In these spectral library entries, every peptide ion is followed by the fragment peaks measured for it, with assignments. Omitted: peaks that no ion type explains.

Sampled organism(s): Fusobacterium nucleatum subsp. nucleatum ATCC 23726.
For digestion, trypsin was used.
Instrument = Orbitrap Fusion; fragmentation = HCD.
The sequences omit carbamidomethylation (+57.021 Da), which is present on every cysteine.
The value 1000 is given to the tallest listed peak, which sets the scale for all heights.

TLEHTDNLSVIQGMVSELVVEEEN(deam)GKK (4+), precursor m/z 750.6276
186.087 / 230 <int. QG>
187.108 / 566 <int. SV>
187.144 / 241 <a(2)>
215.139 / 251 <b(2)>
242.150 / 266 <int. IQ>
299.172 / 212 <int. IQG>
317.128 / 258 <int. QGM>
328.187 / 723 <int. VVE>
330.166 / 202 <int. SEL>
332.230 / 384 <y(3)>
447.257 / 530 <y(4)>
497.236 / 204 <b(9)-18^2+>
697.316 / 209 <b(6)>
705.345 / 226 <y(6)>
811.360 / 608 <b(7)>
834.386 / 476 <y(7)>
924.444 / 337 <b(8)>
933.455 / 744 <y(8)>
993.465 / 1000 <b(9)-18>
1011.476 / 317 <b(9)>
1032.522 / 551 <y(9)>
1092.533 / 363 <b(10)-18>
1110.544 / 301 <b(10)>
1145.607 / 280 <y(10)>
1274.654 / 209 <y(11)>
1361.681 / 450 <y(12)>
ID confidence: secure

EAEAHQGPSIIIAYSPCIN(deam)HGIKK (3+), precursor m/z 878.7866
227.176 / 170 <int. II>
445.315 / 174 <y(4)>
501.738 / 331 <b(10)-18^2+>
510.743 / 265 <b(10)^2+>
534.289 / 248 <y(9)^2+>
538.227 / 199 <b(5)>
567.286 / 247 <b(11)^2+>
582.375 / 1000 <y(5)>
666.286 / 376 <b(6)>
697.402 / 349 <y(6)>
723.308 / 185 <b(7)>
810.484 / 158 <y(7)>
889.382 / 359 <b(9)-18>
907.393 / 285 <b(9)>
992.482 / 178 <a(10)>
1002.466 / 500 <b(10)-18>
1020.478 / 789 <b(10)>
1067.570 / 751 <y(9)>
1133.560 / 787 <b(11)>
1136.586 / 180 <y(10)-18>
1154.600 / 373 <y(10)>
1246.648 / 177 <b(12)>
1317.673 / 427 <b(13)>
1388.699 / 261 <y(12)>
ID confidence: secure